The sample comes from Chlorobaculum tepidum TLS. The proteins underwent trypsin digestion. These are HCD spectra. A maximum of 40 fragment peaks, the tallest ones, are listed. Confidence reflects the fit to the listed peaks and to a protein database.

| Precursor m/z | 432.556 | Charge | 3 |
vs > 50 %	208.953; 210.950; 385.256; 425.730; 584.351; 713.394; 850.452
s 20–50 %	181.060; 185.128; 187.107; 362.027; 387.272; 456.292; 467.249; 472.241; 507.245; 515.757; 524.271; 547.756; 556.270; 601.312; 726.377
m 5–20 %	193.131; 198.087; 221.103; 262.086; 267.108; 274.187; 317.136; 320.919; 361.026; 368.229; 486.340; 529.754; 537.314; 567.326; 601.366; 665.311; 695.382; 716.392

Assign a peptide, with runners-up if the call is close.
ALNM(+15.99)HEQAPLR - 0.99

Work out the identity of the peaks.
185.128: b2, 193.131: y3++, 262.086: NM(+15.99) internal, 267.108: HE internal, 368.229: y3-NH3, 385.256: y3, 425.730: y7++, 456.292: y4, 524.271: y9-CH4SO++, 547.756: y9-NH3++, 556.270: y9++, 567.326: y5-NH3, 584.351: y5, 695.382: y6-H2O, 713.394: y6, 850.452: y7